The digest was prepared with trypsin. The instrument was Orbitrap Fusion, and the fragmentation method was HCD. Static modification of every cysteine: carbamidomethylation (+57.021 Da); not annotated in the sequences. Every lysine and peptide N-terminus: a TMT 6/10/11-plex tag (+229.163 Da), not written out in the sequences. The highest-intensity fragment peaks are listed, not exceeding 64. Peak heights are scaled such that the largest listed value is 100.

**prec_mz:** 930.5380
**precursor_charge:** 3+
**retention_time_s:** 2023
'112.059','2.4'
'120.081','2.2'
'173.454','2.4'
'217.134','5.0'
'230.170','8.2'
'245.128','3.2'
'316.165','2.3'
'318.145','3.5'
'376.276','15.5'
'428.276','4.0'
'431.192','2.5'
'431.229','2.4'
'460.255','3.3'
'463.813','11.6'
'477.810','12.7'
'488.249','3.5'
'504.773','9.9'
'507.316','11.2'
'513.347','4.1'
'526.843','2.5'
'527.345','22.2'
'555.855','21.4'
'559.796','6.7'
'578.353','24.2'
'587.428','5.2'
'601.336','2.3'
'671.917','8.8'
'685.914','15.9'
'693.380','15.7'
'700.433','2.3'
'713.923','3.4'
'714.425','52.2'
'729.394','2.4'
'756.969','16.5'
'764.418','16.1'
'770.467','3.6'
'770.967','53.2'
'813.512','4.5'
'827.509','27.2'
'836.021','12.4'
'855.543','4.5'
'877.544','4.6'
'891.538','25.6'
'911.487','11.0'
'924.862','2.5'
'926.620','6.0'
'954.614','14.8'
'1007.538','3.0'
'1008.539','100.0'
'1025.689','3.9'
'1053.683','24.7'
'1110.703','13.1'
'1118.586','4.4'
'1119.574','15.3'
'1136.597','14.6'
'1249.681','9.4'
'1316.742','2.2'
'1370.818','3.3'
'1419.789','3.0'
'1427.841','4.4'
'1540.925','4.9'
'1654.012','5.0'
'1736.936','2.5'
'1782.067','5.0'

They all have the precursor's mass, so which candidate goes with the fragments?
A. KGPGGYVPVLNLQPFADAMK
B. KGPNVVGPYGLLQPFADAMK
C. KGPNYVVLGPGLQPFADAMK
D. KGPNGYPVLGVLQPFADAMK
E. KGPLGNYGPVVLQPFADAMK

Option: B; peptide: KGPNVVGPYGLLQPFADAMK. Counting the matched b and y ions gives 19 for A, 31 for B, 19 for C, 19 for D and 17 for E.

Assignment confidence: secure
Peak assignments: 376.276: y1 | 507.316: y2 | 578.353: y3 | 693.380: y4 | 764.418: y5 | 911.487: y6 | 1008.539: y7 | 504.773: y7++ | 1136.597: y8 | 1249.681: y9 | 1419.789: y11 | 1736.936: y14 | 587.428: b1 | 855.543: b4 | 428.276: b4++ | 954.614: b5 | 477.810: b5++ | 1053.683: b6 | 527.345: b6++ | 1110.703: b7 | 555.855: b7++ | 1370.818: b9 | 685.914: b9++ | 1427.841: b10 | 714.425: b10++ | 1540.925: b11 | 770.967: b11++ | 1654.012: b12 | 827.509: b12++ | 1782.067: b13 | 891.538: b13++ | 1118.586: y8-H2O | 1119.574: y8-NH3 | 559.796: y8-H2O++ | 926.620: a5 | 1025.689: a6 | 924.862: parent-NH3+++ | 217.134: int(PF-CO) | 245.128: int(PF) | 316.165: int(PFA) | 318.145: int(GPY) | 431.192: int(PFAD) | 431.229: int(PYGL) | 120.081: Imm-F | 230.170: cleaved tag